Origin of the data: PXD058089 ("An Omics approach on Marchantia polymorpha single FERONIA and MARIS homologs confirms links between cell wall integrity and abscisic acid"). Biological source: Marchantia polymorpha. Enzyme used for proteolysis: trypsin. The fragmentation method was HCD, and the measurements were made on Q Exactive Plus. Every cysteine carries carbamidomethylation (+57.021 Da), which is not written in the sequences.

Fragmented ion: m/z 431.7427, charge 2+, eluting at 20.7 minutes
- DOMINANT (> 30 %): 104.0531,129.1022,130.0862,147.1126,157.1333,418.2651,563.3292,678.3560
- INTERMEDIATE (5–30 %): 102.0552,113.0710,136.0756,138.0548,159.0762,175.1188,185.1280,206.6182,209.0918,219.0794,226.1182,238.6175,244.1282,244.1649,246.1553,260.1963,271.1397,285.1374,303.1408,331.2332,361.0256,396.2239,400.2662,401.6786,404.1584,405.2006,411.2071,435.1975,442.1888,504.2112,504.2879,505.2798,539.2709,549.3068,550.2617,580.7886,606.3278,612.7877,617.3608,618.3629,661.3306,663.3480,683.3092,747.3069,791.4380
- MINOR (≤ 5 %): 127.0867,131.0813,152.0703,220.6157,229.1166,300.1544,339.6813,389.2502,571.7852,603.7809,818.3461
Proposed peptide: ALDYRPK
Confidence: 0.99
Modified residues: none; Molecular formula: C39H63N11O11; Theoretical neutral mass: 861.4709 Da; Precursor mass error: -0.0 ppm; Intensity explained: 49%; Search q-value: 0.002; Measured neutral mass: 861.471 Da; Residues the ladder does not order: none
What each peak is: 147.1126 [y1]; 244.1649 [y2]; 400.2662 [y3]; 563.3292 [y4]; 678.3560 [y5]; 339.6813 [y5(2+)]; 791.4380 [y6]; 396.2239 [y6(2+)]; 185.1280 [b2]; 300.1544 [b3]; 129.1022 [y1-H2O]; 130.0862 [y1-NH3]; 661.3306 [y5-NH3]; 157.1333 [a2]; 229.1166 [int LD]; 435.1975 [int DYR]; 136.0756 [Imm-Y]
Likely also present: AM(ox)REEGGMSAIK, charge 3, m/z 432.54; its peaks: 219.0794 [b2]; 260.1963 [y2]; 331.2332 [y3]; 418.2651 [y4]; 549.3068 [y5]; 606.3278 [y6]; 663.3480 [y7]; 747.3069 [b7]